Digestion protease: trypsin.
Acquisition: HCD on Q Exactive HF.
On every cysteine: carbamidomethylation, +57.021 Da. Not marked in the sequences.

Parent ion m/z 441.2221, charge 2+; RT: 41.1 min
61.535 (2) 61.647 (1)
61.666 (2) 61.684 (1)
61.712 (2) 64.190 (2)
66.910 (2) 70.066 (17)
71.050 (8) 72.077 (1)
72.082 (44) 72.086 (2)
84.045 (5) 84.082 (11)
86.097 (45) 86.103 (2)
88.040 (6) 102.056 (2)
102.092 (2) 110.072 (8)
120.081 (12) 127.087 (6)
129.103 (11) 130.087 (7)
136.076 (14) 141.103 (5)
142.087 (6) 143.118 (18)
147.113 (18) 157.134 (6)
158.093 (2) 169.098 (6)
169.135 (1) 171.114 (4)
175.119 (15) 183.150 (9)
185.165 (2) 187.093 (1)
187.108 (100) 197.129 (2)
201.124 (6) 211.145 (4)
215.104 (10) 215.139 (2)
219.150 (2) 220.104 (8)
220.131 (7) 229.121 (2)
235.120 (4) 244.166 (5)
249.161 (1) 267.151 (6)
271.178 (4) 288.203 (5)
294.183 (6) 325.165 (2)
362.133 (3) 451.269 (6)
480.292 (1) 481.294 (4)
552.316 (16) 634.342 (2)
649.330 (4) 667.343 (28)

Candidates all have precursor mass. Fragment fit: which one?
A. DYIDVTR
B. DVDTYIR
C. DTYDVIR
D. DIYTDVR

DVDTYIR, candidate B. The b and y ions that match come to 1 for A, 6 for B, 2 for C and 2 for D.

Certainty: confident, 99%
Ion assignments: 175.12 -> y1; 288.20 -> y2; 451.27 -> y3; 552.32 -> y4; 667.34 -> y5; 215.10 -> b2; 158.09 -> y1-NH3; 271.18 -> y2-NH3; 649.33 -> y5-H2O; 88.04 -> a1; 187.11 -> a2; 72.08 -> imm(V); 86.10 -> imm(L/I); 136.08 -> imm(Y)